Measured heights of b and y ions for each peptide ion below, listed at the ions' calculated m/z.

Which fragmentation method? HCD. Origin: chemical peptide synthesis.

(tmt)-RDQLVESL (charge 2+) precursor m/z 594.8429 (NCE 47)
132.102	84	y1
219.134	70	y2
371.724	88	b4++
386.271	30	b1
421.258	47	b5++
485.780	35	b6++
501.298	100	b2
529.296	5	b7++
560.329	5	y5
629.357	63	b3
742.441	51	b4
841.509	14	b5
970.552	7	b6

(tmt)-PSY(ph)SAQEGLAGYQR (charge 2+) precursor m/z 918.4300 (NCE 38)
175.119	83	y1
303.178	19	y2
327.223	6	b1
414.255	33	b2
466.241	14	y3
523.262	40	y4
594.299	34	y5
657.285	21	b3
707.383	17	y6
744.317	25	b4
764.405	100	y7
815.354	33	b5
893.448	21	y8
943.412	37	b6
1021.506	21	y9
1072.455	40	b7
1092.543	24	y10
1129.476	29	b8
1179.575	29	y11
1242.561	18	b9
1313.598	16	b10
1370.619	12	b11
1422.605	7	y12
1533.682	7	b12
1661.741	22	b13

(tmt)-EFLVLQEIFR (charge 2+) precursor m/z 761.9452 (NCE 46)
175.119	65	y1
322.187	15	y2
359.213	74	b1
435.271	23	y3
506.281	74	b2
564.314	8	y4
619.365	100	b3
692.373	6	y5
718.434	78	b4
805.457	8	y6
831.518	24	b5
904.525	7	y7
959.576	7	b6
1017.609	5	y8
1088.619	2	b7
1164.678	6	y9

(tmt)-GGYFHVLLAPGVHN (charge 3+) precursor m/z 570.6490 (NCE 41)
133.061	4	y1
270.120	39	y2
287.192	1	b1
344.213	5	b2
369.188	3	y3
396.206	83	b5++
426.210	3	y4
445.740	39	b6++
502.282	20	b7++
507.276	42	b3
523.262	27	y5
558.824	5	b8++
594.299	5	y6
654.345	100	b4
707.383	1	y7
791.404	9	b5
820.468	2	y8
890.472	2	b6